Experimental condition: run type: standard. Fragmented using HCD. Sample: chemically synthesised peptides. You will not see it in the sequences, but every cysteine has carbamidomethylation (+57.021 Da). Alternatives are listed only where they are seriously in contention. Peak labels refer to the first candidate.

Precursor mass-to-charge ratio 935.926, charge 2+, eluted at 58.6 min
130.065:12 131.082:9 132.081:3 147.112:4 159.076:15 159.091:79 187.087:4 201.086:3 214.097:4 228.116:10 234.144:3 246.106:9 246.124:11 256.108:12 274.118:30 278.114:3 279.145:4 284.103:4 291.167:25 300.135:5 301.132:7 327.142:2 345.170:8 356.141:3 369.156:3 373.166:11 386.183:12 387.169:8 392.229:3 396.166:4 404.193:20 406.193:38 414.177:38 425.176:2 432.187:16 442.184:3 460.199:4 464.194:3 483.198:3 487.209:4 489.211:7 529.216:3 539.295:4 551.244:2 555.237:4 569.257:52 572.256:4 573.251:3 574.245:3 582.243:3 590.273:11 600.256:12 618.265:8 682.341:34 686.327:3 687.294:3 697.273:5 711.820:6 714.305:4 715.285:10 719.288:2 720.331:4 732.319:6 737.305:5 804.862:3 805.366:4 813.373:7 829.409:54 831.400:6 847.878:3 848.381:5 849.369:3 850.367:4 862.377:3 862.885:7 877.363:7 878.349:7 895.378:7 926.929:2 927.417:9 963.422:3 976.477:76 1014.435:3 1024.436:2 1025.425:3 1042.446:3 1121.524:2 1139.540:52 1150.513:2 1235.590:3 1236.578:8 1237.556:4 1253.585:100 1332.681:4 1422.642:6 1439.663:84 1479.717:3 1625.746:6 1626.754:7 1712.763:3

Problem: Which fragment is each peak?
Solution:
  147.112 y1 +K
  234.144 y2 +S
  291.167 y3 +G
  406.193 y4 +D
  569.257 y5 +Y
  682.341 y6 +L
  829.409 y7 +F
  976.477 y8 +F
  1139.540 y9 +Y
  1253.585 y10 +N
  1439.663 y11 +W
  720.331 y11 2+
  1625.746 y12 +W
  813.373 y12 2+
  1712.763 y13 +S
  159.076 b2 +SA
  246.106 b3 +S
  432.187 b4 +W
  618.265 b5 +W
  732.319 b6 +N
  895.378 b7 +Y
  1042.446 b8 +F
  551.244 y5-H2O
  1121.524 y9-H2O
  1422.642 y11-NH3
  711.820 y11-NH3 2+
  804.862 y12-NH3 2+
  847.878 y13-H2O 2+
  848.381 y13-NH3 2+
  414.177 b4-H2O
  600.256 b5-H2O
  714.305 b6-H2O
  715.285 b6-NH3
  877.363 b7-H2O
  878.349 b7-NH3
  1024.436 b8-H2O
  1025.425 b8-NH3
  131.082 a2
  404.193 a4
  590.273 a5
  926.929 precursor-H2O 2+
  927.417 precursor-NH3 2+
  246.124 SW-CO internal
  256.108 SW-H2O internal
  274.118 SW internal
  278.114 NY internal
  301.132 WN internal
  345.170 WW-CO internal
  373.166 WW internal
  442.184 SWW-H2O internal
  460.199 SWW internal
  464.194 WNY internal
  487.209 WWN internal
  159.091 immonium W
  805.366 y12-NH3 2+ iso1
  1626.754 y12 iso1

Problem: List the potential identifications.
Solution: SASWWNYFFLYDGSK
ID confidence: near certain, 99%
Lower-ranked matches: none found